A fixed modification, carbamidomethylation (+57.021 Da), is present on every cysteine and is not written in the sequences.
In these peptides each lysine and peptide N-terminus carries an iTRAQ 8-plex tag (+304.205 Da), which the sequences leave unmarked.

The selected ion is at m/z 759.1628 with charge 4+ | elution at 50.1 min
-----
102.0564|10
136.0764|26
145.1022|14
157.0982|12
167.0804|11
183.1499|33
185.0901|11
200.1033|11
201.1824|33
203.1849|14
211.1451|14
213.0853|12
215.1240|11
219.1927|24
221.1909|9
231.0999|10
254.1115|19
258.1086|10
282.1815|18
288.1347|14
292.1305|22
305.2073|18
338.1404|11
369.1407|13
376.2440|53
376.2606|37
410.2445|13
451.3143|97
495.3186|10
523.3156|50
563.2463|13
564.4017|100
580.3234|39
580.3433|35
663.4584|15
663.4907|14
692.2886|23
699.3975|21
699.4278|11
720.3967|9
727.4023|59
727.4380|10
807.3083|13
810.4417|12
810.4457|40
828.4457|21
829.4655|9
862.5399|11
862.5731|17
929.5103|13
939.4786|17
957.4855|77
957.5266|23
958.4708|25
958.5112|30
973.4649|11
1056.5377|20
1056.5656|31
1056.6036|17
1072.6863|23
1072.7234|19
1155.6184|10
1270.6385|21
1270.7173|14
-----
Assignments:
ion	m/z
y1 +K	451.3143
y2 +I	564.4017
y3 +V	663.4584
y5 +AQ	862.5731
y7 +PI	1072.6863
b1 +A	376.2440
b2 +F	523.3156
b3 +G	580.3433
b4 +F	727.4023
b5 +T	828.4457
b6 +E	957.4855
b7 +V	1056.5656
b8 +V	1155.6184
b9 +D	1270.6385
b5-H2O	810.4457
b6-H2O	939.4786
a2	495.3186
internal-PS-H2O	167.0804
internal-PS	185.0901
internal-DP	213.0853
Imm-Y	136.0764
intact tag	305.2073
Leading candidate: AFGFTEVVDPSSYQEPIAQVIK
How sure: very strong, 99%
Elemental formula: C126[13C]14H217N31[15N]2O41
Monoisotopic mass: 3032.6320 Da
Precursor mass error: -3.3 ppm
Matched intensity: 51%
Backbone bonds with an ion: 14 of 21
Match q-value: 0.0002
Source protein: alcohol dehydrogenase (Ahy_A05g023670, A0A445D485)
Location: 268-289
Taxon: Arachis hypogaea
Neutral mass: 3032.622 Da

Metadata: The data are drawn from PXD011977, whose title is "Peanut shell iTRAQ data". The material is from Arachis hypogaea. Sample details: run type: fraction series; material: shell; extract: high-pH reversed-phase peptide fraction; itraq channels: mixed treatment conditions. Peptides were generated by digestion with trypsin. The peptides were measured on TripleTOF 5600.